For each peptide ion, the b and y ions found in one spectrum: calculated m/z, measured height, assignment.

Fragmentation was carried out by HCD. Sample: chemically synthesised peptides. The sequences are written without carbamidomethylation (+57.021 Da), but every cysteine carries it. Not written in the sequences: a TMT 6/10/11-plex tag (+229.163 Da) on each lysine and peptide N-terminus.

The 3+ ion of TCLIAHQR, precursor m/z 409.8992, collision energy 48
175.119 <52> <y1>
220.622 <9> <y3++>
303.178 <27> <y2>
331.218 <86> <b1>
440.236 <16> <y3>
463.260 <80> <b6++>
491.249 <100> <b2>
511.274 <27> <y4>
604.333 <9> <b3>
624.358 <4> <y5>

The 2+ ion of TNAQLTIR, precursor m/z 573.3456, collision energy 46
175.119 <100> <y1>
288.203 <15> <y2>
331.218 <20> <b1>
389.251 <9> <y3>
445.261 <61> <b2>
502.335 <8> <y4>
516.298 <64> <b3>
630.393 <4> <y5>
644.357 <96> <b4>
701.430 <8> <y6>
757.441 <23> <b5>
815.473 <13> <y7>
858.488 <7> <b6>

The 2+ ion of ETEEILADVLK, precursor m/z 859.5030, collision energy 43
359.213 <80> <b1>
376.276 <95> <y1>
460.260 <28> <b2>
489.360 <37> <y2>
588.428 <34> <y3>
589.303 <46> <b3>
703.455 <11> <y4>
718.346 <100> <b4>
774.492 <12> <y5>
831.430 <43> <b5>
887.576 <8> <y6>
944.514 <18> <b6>
1000.660 <3> <y7>
1015.551 <7> <b7>
1130.578 <21> <b8>
1229.646 <2> <b9>

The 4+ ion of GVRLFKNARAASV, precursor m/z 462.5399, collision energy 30
118.086 <45> <y1>
205.118 <64> <y2>
271.684 <100> <b3++>
386.260 <27> <b2>
387.262 <27> <b6+++>
425.276 <27> <b7+++>
448.955 <18> <b8+++>
523.319 <36> <y8++>
596.854 <36> <y9++>
653.396 <45> <y10++>
688.374 <18> <y7>

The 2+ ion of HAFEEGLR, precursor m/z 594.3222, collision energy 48
175.119 <100> <y1>
288.203 <6> <y2>
345.224 <49> <y3>
357.692 <6> <b4++>
367.229 <72> <b1>
422.214 <2> <b5++>
438.266 <60> <b2>
474.267 <21> <y4>
585.335 <18> <b3>
603.310 <3> <y5>
714.377 <11> <b4>
750.378 <4> <y6>
821.415 <9> <y7>
843.420 <4> <b5>
900.441 <3> <b6>

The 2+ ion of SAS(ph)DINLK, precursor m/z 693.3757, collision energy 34
317.202 <34> <b1>
376.276 <100> <y1>
388.239 <25> <b2>
489.360 <27> <y2>
603.403 <29> <y3>
670.265 <14> <b4>
716.487 <48> <y4>
831.514 <18> <y5>

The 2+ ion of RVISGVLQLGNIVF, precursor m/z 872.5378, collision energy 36
166.086 <2> <y1>
265.155 <5> <y2>
386.271 <2> <b1>
477.819 <5> <b7++>
541.848 <40> <b8++>
598.390 <18> <b9++>
626.901 <35> <b10++>
683.922 <100> <b11++>
740.464 <25> <b12++>
742.477 <2> <b5>
789.998 <5> <b13++>
841.546 <4> <b6>
954.630 <7> <b7>
1082.688 <10> <b8>
1195.772 <3> <b9>
1252.794 <3> <b10>
1366.837 <11> <b11>

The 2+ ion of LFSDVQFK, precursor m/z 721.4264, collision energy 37
343.254 <55> <b1>
376.276 <29> <y1>
490.323 <24> <b2>
523.344 <34> <y2>
577.355 <10> <b3>
651.403 <28> <y3>
692.382 <100> <b4>
750.471 <50> <y4>
791.450 <29> <b5>
865.498 <15> <y5>
919.509 <42> <b6>
952.530 <30> <y6>
1066.577 <20> <b7>
1099.599 <49> <y7>

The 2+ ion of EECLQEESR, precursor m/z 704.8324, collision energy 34
175.119 <28> <y1>
262.151 <100> <y2>
359.213 <24> <b1>
381.193 <6> <y6++>
391.194 <23> <y3>
488.255 <20> <b2>
520.236 <4> <y4>
648.286 <25> <b3>
761.370 <30> <b4>
889.429 <17> <b5>
921.409 <12> <y7>
1018.471 <20> <b6>
1050.452 <9> <y8>
1147.514 <26> <b7>
1234.546 <6> <b8>

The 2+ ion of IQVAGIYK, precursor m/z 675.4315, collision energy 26
343.254 <100> <b1>
376.276 <35> <y1>
471.313 <62> <b2>
539.339 <50> <y2>
570.381 <67> <b3>
641.418 <59> <b4>
652.423 <16> <y3>
698.440 <18> <b5>
709.445 <65> <y4>
780.482 <92> <y5>
811.524 <37> <b6>
879.550 <48> <y6>
974.587 <28> <b7>
1007.609 <87> <y7>

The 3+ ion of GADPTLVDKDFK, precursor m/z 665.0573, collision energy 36
287.192 <4> <b1>
358.229 <7> <b2>
376.276 <8> <y1>
473.256 <100> <b3>
498.318 <46> <y4++>
523.344 <29> <y2>
555.832 <5> <y5++>
570.308 <1> <b4>
605.366 <4> <y6++>
638.371 <7> <y3>
661.908 <4> <y7++>
671.356 <6> <b5>
678.400 <3> <b9++>
712.432 <2> <y8++>
735.914 <19> <b10++>
760.958 <69> <y9++>
784.440 <6> <b6>
818.472 <7> <y10++>
853.990 <2> <y11++>
883.509 <7> <b7>
995.629 <3> <y4>
998.536 <21> <b8>
1110.656 <6> <y5>
1209.724 <4> <y6>
1322.808 <1> <y7>

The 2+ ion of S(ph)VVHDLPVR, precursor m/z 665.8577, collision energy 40
175.119 <32> <y1>
274.187 <1> <y2>
366.686 <3> <b4++>
368.709 <4> <y6++>
371.240 <16> <y3>
397.169 <8> <b1>
424.199 <9> <b5++>
480.741 <2> <b6++>
484.324 <100> <y4>
595.305 <4> <b3>
599.351 <7> <y5>
736.410 <9> <y6>
835.478 <6> <y7>
847.391 <2> <b5>
934.547 <5> <y8>

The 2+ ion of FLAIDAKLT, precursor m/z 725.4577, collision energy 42
377.239 <99> <b1>
490.323 <79> <b2>
561.360 <91> <b3>
590.407 <17> <y3>
609.387 <27> <b7++>
661.445 <60> <y4>
665.929 <8> <b8++>
674.444 <33> <b4>
776.472 <26> <y5>
789.471 <100> <b5>
860.508 <25> <b6>
889.556 <18> <y6>
960.593 <22> <y7>
1073.677 <23> <y8>

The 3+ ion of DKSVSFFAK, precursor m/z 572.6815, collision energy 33
345.197 <28> <b1>
351.731 <17> <b2++>
376.276 <47> <y1>
395.247 <39> <b3++>
444.781 <100> <b4++>
447.313 <65> <y2>
488.297 <80> <b5++>
561.832 <88> <b6++>
594.381 <64> <y3>
635.366 <51> <b7++>
670.884 <28> <b8++>
686.424 <52> <y8++>
741.450 <29> <y4>
828.482 <58> <y5>
888.555 <4> <b4>
927.550 <6> <y6>
1014.582 <7> <y7>